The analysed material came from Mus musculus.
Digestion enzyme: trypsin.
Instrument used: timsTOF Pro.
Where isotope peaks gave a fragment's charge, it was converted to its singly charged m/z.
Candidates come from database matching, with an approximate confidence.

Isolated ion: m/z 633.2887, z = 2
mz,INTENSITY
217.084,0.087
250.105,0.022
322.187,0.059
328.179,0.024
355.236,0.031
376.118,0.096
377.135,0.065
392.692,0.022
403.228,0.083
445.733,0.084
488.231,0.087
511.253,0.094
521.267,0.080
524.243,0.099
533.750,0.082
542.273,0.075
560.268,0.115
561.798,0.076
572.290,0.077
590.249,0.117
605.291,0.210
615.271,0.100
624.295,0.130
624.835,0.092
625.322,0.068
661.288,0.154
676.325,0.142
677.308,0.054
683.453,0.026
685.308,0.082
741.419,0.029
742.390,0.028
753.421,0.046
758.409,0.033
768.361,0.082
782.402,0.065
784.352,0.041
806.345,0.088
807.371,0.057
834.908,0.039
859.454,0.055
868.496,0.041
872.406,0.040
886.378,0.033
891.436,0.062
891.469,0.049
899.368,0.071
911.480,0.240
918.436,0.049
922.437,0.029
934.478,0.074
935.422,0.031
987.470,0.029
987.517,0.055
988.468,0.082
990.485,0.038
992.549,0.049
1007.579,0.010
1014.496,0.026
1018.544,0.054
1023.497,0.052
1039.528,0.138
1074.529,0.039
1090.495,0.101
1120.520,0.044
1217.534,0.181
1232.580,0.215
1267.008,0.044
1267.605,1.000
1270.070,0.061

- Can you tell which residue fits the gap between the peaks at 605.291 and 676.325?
  The two peaks differ by 71.034; this matches alanine (A), residue mass 71.037.

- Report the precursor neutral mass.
  1264.563 Da, the result of (m/z minus 1.00728) times 2.

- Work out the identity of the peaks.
  403.228 is y3 | 605.291 is y5 | 676.325 is y6 | 445.733 is y7²⁺ | 511.253 is y8²⁺ | 376.118 is b3 | 590.249 is b4 | 661.288 is b5 | 217.084 is a2

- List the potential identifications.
  1. DEMK(+86.04)ASDLDR (prob. 0.90)